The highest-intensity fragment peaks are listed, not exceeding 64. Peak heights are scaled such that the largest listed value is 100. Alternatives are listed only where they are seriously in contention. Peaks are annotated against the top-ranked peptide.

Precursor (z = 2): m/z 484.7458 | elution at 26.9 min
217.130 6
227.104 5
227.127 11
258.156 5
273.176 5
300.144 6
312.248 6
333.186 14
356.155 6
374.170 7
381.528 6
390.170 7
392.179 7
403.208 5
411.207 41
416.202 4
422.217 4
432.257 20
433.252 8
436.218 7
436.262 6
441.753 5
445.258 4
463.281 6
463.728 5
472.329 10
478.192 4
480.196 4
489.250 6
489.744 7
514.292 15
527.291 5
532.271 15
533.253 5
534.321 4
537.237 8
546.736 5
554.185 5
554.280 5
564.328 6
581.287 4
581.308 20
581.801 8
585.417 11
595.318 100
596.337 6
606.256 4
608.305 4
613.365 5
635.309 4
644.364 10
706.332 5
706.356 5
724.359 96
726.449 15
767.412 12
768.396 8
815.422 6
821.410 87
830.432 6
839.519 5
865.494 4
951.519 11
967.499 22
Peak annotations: 333.186 y_3, 432.257 y_4, 595.318 y_5, 724.359 y_6, 821.410 y_7, 411.207 y_7^2+, 374.170 b_3, 537.237 b_4, 706.356 y_6-H2O, 356.155 b_3-H2O, 217.130 a_2, 227.104 int(PE), 392.179 int(EYV)
Proposed peptide: FPEYVSAR (prob. 99%)
Modifications: none; Error: +0.7 ppm; Share of listed intensity explained: 52%; Backbone bonds with an ion: 5 of 7; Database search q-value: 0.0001; Protein: GT1-family glycosyltransferase (CCNA_03455, A0A0H3CEZ7); Location: 107-114; Protein's organism: Caulobacter vibrioides

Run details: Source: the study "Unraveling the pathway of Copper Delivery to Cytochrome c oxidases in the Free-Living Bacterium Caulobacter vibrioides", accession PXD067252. The sample analysed here came from Caulobacter vibrioides NA1000. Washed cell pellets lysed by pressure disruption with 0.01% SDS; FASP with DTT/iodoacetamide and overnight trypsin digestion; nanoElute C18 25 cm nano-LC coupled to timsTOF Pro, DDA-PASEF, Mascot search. Conditions of this sample: strain: NA1000; material: whole cells. Digestion enzyme: trypsin. Acquired on timsTOF Pro.